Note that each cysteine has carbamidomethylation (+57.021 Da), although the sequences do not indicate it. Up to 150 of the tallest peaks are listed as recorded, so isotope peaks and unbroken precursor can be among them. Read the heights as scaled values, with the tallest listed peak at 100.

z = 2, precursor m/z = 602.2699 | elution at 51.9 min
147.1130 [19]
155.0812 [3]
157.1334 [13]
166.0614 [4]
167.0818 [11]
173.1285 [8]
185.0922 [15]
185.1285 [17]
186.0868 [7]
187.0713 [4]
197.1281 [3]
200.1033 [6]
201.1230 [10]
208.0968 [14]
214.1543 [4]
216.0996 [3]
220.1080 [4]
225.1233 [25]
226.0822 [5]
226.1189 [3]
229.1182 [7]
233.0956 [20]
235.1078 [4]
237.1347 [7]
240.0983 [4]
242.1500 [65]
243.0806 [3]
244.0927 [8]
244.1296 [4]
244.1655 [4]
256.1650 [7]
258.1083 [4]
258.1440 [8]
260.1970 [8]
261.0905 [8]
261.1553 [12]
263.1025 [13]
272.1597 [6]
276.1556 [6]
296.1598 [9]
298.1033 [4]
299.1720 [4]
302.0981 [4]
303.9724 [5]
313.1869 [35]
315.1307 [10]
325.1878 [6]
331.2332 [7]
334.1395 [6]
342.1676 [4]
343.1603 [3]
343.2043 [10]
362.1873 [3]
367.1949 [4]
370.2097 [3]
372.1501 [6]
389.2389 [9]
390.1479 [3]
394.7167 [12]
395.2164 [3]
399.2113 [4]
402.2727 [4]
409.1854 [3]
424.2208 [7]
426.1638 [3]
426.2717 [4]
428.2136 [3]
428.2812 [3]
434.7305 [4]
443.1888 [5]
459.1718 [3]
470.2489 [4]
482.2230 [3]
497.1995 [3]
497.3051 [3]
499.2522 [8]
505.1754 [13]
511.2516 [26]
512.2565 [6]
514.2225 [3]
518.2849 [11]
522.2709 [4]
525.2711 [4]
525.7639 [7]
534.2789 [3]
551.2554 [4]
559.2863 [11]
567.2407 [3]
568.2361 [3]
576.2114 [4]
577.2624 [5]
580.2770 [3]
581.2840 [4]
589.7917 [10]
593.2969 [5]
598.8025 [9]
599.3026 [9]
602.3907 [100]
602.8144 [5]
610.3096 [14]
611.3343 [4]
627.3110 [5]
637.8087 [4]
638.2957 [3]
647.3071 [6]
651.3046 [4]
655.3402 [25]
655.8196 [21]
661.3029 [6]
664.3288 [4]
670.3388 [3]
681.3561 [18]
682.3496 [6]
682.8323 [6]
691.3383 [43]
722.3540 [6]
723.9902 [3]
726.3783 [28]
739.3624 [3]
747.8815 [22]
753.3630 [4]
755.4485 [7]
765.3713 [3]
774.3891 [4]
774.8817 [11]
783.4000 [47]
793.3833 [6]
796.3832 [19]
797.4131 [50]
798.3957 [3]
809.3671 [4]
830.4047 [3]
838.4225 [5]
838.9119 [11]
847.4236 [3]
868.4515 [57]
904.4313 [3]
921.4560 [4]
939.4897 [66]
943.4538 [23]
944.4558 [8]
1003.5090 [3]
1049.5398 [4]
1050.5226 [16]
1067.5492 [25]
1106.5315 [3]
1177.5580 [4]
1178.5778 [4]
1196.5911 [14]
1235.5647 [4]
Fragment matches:
ion	m/z
y1	147.1130
y2	261.1553
y3	424.2208
y4	511.2516
y6	681.3561
y7	796.3832
y8	943.4538
b2	261.0905
y2-NH3	244.1296
y5-NH3	593.2969
y6-NH3	664.3288
b2-H2O	243.0806
b3-H2O	390.1479
b4-H2O	505.1754
b5-H2O	576.2114
a2	233.0956
y4 iso1	512.2565
y8 iso1	944.4558
Best candidate: EMFDAVSYNK 99%
Formula: C53H78N12O18S
Precursor mass error: -2.1 ppm
Intensity explained: 14%
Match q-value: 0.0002
Protein's organism: Bos taurus

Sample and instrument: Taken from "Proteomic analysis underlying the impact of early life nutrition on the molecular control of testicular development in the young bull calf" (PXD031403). Sampled organism(s): Bos taurus. Experimental condition: material: testes parenchyma. The protein sample was treated with trypsin for digestion. Acquisition: HCD on Q Exactive.